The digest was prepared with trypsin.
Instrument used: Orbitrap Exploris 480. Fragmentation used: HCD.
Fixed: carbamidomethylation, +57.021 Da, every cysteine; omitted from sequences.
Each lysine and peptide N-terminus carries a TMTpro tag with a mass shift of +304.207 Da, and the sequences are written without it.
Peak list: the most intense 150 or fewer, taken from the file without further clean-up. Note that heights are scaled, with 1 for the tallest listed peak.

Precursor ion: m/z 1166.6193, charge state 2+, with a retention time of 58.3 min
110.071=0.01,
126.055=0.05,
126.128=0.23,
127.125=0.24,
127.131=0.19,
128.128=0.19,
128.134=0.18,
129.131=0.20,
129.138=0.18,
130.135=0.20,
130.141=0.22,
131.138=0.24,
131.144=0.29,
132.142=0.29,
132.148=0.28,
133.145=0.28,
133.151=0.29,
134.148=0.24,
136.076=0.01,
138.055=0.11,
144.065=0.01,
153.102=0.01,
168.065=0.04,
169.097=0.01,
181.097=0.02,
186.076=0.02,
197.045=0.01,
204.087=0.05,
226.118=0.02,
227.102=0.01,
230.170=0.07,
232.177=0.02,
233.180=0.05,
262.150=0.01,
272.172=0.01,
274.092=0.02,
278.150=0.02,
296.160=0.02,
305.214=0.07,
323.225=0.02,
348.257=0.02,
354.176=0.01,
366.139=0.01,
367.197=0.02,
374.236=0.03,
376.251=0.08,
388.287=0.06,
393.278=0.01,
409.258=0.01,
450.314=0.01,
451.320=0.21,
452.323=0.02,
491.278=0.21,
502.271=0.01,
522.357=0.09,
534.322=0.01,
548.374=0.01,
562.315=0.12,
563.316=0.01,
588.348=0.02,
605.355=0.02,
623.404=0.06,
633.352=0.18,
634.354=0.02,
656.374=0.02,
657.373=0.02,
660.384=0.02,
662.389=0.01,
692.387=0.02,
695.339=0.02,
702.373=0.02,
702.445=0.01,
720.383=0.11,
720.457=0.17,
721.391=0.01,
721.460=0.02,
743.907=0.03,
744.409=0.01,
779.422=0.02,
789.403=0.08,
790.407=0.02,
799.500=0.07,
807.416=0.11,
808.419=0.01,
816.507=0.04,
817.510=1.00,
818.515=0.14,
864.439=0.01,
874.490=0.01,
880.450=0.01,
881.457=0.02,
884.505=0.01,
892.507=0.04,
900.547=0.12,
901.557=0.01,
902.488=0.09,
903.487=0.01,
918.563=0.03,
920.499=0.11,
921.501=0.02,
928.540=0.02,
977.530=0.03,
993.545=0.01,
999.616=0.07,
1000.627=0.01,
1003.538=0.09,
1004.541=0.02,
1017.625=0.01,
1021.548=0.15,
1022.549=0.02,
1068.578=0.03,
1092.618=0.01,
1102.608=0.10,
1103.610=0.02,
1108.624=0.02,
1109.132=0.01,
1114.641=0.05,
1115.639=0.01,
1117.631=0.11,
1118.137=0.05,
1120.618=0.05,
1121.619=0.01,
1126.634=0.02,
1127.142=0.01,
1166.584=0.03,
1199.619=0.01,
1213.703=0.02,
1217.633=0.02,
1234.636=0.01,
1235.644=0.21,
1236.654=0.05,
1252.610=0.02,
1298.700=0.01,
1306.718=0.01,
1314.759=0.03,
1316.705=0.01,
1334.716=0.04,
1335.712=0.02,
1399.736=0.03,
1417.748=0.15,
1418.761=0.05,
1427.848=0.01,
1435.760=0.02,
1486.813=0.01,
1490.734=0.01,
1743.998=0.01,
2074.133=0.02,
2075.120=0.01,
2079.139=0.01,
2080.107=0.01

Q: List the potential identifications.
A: ADAASSLTVDVT[+79.9663]PPTAK
Conf.: 0.99

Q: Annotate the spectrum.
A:
mz,ion
126.128,reporter
127.125,reporter
127.131,reporter
128.128,reporter
128.134,reporter
129.131,reporter
129.138,reporter
130.135,reporter
130.141,reporter
131.138,reporter
131.144,reporter
132.142,reporter
132.148,reporter
133.145,reporter
133.151,reporter
134.148,reporter
278.150,internal PPT-H2O
296.160,internal PPT
305.214,cleaved tag
348.257,a1
367.197,internal PPTA
376.251,b1
451.320,y1
452.323,y1 M+1
491.278,b2
522.357,y2
534.322,a3
562.315,b3
563.316,b3 M+1
605.355,a4
623.404,y3
633.352,b4
634.354,b4 M+1
692.387,a5
702.373,b5-H2O
702.445,y4-H2O
720.383,b5
720.457,y4
721.391,b5 M+1
721.460,y4 M+1
779.422,a6
789.403,b6-H2O
790.407,b6-H2O M+1
799.500,y5-H2O
807.416,b6
808.419,b6 M+1
817.510,y5
818.515,y5 M+1
892.507,a7
900.547,y6-H3PO4
901.557,y6-H3PO4 M+1
902.488,b7-H2O
903.487,b7-H2O M+1
920.499,b7
921.501,b7 M+1
999.616,y7-H3PO4
1000.627,y7-H3PO4 M+1
1003.538,b8-H2O
1004.541,b8-H2O M+1
1021.548,b8
1022.549,b8 M+1
1092.618,a9
1102.608,b9-H2O
1103.610,b9-H2O M+1
1114.641,y8-H3PO4
1115.639,y8-H3PO4 M+1
1117.631,p-H3PO4^2
1118.137,p-H3PO4^2 M+1
1120.618,b9
1121.619,b9 M+1
1213.703,y9-H3PO4
1217.633,b10-H2O
1235.644,b10
1236.654,b10 M+1
1306.718,a11
1314.759,y10-H3PO4
1316.705,b11-H2O
1334.716,b11
1335.712,b11 M+1
1417.748,b12-H3PO4
1418.761,b12-H3PO4 M+1
1427.848,y11-H3PO4

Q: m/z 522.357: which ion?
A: The peak at m/z 522.357 belongs to y2, i.e. the last 2 residues (AK), charge 1+.

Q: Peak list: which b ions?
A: b1, b2, b3, b4, b5, b6, b7, b8, b9, b10 and b11.

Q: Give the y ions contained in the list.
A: y1, y2, y3, y4 and y5.